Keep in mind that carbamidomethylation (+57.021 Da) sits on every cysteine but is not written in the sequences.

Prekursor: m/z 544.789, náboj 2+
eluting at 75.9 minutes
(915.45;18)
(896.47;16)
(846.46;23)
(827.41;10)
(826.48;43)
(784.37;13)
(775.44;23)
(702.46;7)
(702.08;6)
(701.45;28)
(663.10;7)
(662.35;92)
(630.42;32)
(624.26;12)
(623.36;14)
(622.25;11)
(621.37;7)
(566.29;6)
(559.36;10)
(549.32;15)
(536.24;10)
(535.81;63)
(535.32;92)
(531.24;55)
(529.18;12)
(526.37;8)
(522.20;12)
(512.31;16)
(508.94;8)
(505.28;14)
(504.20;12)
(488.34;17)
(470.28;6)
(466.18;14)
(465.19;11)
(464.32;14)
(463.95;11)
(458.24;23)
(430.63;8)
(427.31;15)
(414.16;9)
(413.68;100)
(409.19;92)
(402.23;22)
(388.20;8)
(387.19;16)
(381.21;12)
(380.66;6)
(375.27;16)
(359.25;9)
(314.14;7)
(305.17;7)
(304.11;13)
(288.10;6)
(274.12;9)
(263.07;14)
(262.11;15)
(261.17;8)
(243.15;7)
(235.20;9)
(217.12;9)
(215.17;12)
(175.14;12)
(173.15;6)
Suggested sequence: ELALMEQVR (confidence 99%)
Bonds covered: 7 of 8 | Protein: Protein kinase domain-containing protein (AB1Y20_015849, A0AB34K454) | Protein's organism: Prymnesium parvum | Precursor neutral mass: 1087.563 Da | Order not shown by the fragments: E1-L2
Annotated peaks:
(915.45;18) = none
(896.47;16) = b(8)-H2O
(846.46;23) = y(7)
(827.41;10) = none
(826.48;43) = none
(784.37;13) = none
(775.44;23) = y(6)
(702.46;7) = none
(702.08;6) = none
(701.45;28) = none
(663.10;7) = none
(662.35;92) = y(5)
(630.42;32) = none
(624.26;12) = none
(623.36;14) = none
(622.25;11) = none
(621.37;7) = none
(566.29;6) = none
(559.36;10) = none
(549.32;15) = none
(536.24;10) = none
(535.81;63) = none
(535.32;92) = prec-H2O++
(531.24;55) = y(4)
(529.18;12) = none
(526.37;8) = none
(522.20;12) = none
(512.31;16) = none
(508.94;8) = none
(505.28;14) = none
(504.20;12) = none
(488.34;17) = none
(470.28;6) = none
(466.18;14) = none
(465.19;11) = none
(464.32;14) = none
(463.95;11) = none
(458.24;23) = none
(430.63;8) = none
(427.31;15) = b(4)
(414.16;9) = none
(413.68;100) = none
(409.19;92) = b(4)-H2O
(402.23;22) = y(3)
(388.20;8) = none
(387.19;16) = none
(381.21;12) = none
(380.66;6) = none
(375.27;16) = none
(359.25;9) = none
(314.14;7) = b(3)
(305.17;7) = none
(304.11;13) = none
(288.10;6) = none
(274.12;9) = y(2)
(263.07;14) = none
(262.11;15) = none
(261.17;8) = none
(243.15;7) = b(2)
(235.20;9) = none
(217.12;9) = none
(215.17;12) = a(2)
(175.14;12) = y(1)
(173.15;6) = none

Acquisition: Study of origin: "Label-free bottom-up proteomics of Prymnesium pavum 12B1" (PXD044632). This sample is of Prymnesium parvum origin. Sample details: strain: 12B1; material: lyophilized cell pellet; extract: tryptic peptides (urea/SDS lysate). Proteolysis was carried out with trypsin. These are CID spectra acquired on Orbitrap Fusion. Low-resolution MS/MS; allow 0.5 m/z on fragment masses.